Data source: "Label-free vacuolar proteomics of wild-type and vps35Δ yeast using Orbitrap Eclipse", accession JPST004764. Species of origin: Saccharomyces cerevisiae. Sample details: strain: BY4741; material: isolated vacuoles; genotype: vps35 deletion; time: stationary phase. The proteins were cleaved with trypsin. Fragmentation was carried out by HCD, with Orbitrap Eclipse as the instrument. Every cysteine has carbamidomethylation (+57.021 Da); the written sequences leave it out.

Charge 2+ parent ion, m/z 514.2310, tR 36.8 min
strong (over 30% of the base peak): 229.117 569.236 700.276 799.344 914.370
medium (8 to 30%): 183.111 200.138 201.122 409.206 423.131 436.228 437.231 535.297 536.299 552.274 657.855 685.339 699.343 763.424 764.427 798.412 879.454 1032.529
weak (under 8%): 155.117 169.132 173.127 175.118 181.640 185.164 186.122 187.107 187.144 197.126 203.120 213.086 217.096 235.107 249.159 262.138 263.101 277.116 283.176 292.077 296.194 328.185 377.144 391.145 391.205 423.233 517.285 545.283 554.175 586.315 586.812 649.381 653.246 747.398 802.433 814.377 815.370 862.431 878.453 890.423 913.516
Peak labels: y2 +DK (262.14); y3 +F (409.21); y4 +C (569.24); y5 +M (700.28); y6 +V (799.34); y7 +D (914.37); b2 +ID (229.12); b3 +V (328.19); a2 (201.12); FD-CO internal (235.11); FD internal (263.10); MC internal (292.08); VMC internal (391.15); CFD internal (423.13); MCFD internal (554.18)
Possible sequences:
- IDVMCFDK (very high)
PTMs: only the fixed ones
Mass error: -3.9 ppm
Intensity explained: 52%
Cleavages seen: 6 of 7
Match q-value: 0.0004
Source protein: Vacuolar cation-transporting ATPase YPK9 (YPK9, Q12697)
Location: 775-782
Species: Saccharomyces cerevisiae
Stretches of unproven order: D7-K8